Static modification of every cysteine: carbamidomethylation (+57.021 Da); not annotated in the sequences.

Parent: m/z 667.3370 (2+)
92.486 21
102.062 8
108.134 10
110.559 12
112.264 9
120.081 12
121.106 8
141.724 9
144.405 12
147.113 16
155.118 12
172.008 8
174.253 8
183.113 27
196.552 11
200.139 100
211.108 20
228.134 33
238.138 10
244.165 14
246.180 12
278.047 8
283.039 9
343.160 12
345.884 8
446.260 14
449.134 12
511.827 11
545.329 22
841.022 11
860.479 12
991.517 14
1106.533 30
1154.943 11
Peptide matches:
1) NLDMDSIVAEVK, firm
PTMs: none
Elemental formula: C56H96N14O21S
Theoretical neutral mass: 1332.6595 Da
Share of listed intensity explained: 54%
Observed mass: 1332.659 Da
Order not fixed by the main ion series: N1-L2, D5-I7, A9-E10
Explained peaks:
m/z 147.113: y1
m/z 200.139: a2
m/z 211.108: b2-NH3
m/z 228.134: b2
m/z 246.180: y2
m/z 343.160: b3
m/z 446.260: y4
m/z 449.134: internal-DMDS
m/z 545.329: y5
m/z 860.479: y8
m/z 991.517: y9
m/z 1106.533: y10

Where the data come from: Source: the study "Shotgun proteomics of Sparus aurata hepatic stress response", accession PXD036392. Sample origin: Sparus aurata. Experimental condition: material: liver; trial: hypoxia; time: 48 h. Proteins were subjected to digestion with trypsin. Instrument for these spectra: Q Exactive.